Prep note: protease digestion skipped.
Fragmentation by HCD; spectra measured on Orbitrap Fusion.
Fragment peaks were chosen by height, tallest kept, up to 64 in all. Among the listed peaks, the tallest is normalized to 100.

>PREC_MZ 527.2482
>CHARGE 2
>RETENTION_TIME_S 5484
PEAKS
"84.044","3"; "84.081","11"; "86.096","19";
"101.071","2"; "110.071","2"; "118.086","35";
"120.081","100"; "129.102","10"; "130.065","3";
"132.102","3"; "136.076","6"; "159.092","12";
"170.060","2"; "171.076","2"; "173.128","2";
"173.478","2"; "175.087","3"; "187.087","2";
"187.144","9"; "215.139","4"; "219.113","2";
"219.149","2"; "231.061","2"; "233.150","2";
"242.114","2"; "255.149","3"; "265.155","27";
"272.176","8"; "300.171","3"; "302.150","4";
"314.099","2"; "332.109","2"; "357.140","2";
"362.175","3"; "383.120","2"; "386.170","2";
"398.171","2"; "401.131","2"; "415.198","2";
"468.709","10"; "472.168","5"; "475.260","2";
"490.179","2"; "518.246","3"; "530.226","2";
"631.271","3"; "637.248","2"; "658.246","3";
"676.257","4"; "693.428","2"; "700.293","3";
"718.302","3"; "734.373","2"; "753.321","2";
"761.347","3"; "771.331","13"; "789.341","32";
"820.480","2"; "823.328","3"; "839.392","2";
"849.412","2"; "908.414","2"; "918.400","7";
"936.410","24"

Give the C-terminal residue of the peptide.
V (valine).

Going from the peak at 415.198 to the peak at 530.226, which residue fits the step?
Gap: 115.028 | Match: aspartate (D) | Residue mass: 115.027

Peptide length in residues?
Length: 9 residues.

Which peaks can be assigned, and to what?
y1 at 118.086 | y2 at 265.155 | b2 at 300.171 | b3 at 415.198 | b4 at 530.226 | b5 at 631.271 | b6 at 718.302 | b7 at 789.341 | b8 at 936.410 | b6-H2O at 700.293 | b7-H2O at 771.331 | b8-H2O at 918.400 | a2 at 272.176 | a7 at 761.347 | a8 at 908.414 | parent-H2O²⁺ at 518.246 | internal AF at 219.113 | internal DD at 231.061 | internal DDT-H2O at 314.099 | internal DDT at 332.109 | imm. L/I at 86.096 | imm. F at 120.081 | imm. W at 159.092

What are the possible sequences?
  WIDDTSAFV (prob. 0.99)

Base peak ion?
The m/z 120.081 peak is imm. F, meaning the immonium ion of phenylalanine.

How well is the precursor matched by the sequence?
theoretical_mz=527.2480; error=+0.4 ppm.

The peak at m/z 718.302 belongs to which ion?
At m/z 718.302 the ion is b6, which denotes the first 6 residues (WIDDTS), charge 1+.